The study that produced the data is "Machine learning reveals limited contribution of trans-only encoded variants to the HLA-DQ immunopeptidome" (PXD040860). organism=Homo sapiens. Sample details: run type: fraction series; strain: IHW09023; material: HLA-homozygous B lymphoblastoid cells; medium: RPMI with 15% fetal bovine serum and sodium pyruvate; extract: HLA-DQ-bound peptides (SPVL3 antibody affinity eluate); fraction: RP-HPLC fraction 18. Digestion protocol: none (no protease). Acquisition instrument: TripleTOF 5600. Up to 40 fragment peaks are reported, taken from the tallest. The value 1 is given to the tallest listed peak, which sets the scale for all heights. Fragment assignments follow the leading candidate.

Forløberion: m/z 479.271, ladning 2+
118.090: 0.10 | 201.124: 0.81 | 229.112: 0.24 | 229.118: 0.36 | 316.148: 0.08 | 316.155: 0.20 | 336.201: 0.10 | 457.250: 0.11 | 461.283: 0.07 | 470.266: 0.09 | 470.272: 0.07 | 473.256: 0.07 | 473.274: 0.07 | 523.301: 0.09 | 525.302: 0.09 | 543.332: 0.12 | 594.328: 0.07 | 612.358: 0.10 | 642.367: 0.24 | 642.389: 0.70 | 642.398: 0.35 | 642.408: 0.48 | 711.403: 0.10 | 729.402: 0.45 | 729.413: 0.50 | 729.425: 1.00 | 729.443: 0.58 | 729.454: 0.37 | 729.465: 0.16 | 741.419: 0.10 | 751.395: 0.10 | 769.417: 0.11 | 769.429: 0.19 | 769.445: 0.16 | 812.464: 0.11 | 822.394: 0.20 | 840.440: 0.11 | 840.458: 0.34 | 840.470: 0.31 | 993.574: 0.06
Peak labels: y6 (642.389), y7 +S (729.425), b2 +DL (229.118), b3 +S (316.148), b7 (769.417), b8 +A (840.458), y7-H2O (711.403), b7-H2O (751.395), a2 (201.124), a7 (741.419), a8 (812.464), precursor-H2O 2+ (470.266)
Best hit: DLSPRVTAV
Match probability: 98%
Elemental formula: C41H72N12O14 | Theoretical neutral mass: 956.5291 Da | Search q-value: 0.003 | Order not shown by the fragments: D1-L2, P4-T7